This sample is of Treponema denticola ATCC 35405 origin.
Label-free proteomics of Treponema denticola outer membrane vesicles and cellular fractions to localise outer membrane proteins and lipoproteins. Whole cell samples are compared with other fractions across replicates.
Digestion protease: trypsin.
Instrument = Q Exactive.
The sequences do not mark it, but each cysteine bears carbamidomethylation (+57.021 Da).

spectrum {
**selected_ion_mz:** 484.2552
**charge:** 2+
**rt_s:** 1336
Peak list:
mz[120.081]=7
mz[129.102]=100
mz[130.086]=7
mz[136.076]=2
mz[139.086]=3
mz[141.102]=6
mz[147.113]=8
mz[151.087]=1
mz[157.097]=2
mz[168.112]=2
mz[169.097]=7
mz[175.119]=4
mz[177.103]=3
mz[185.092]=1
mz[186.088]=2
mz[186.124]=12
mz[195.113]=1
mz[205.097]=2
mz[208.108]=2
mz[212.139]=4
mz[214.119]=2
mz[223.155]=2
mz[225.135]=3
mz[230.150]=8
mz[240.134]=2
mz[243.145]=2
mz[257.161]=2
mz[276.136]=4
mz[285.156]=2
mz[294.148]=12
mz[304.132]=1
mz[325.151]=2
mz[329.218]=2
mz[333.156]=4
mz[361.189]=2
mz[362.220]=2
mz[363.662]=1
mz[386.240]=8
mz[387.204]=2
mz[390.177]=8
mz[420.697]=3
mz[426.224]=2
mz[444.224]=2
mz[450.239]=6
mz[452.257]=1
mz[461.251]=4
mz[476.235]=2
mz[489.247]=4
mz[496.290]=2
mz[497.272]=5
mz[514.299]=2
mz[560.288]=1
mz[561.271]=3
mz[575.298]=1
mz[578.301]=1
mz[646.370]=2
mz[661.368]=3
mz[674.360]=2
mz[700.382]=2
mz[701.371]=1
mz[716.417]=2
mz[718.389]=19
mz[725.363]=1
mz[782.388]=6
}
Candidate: GKGFQGVM(ox)K
Reliability: 0.99
Modified residues: oxidation on M8
Calculated monoisotopic mass: 966.4957 Da
Precursor error: +0.2 ppm
Share of listed intensity explained: 76%
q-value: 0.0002
Taxon: Treponema denticola
Precursor neutral mass: 966.496 Da
Marked peaks:
129.102: y1-H2O
718.389: y7-CH4SO
186.124: b2
294.148: y2
230.150: y2-CH4SO
386.240: y4-CH4SO
147.113: y1
390.177: int GFQG
130.086: y1-NH3
169.097: b2-NH3
120.081: immonium F
450.239: y4
782.388: y7
461.251: int KGFQ
276.136: y2-H2O
333.156: int GFQ
661.368: y6-CH4SO
225.135: b3-H2O
561.271: y5-NH3
285.156: int QGV
168.112: b2-H2O
514.299: y5-CH4SO
243.145: b3
646.370: a7
329.218: y3-CH4SO
674.360: b7
304.132: int GVM(ox)
725.363: y6
452.257: parent-CH4SO(2+)
578.301: y5
575.298: b6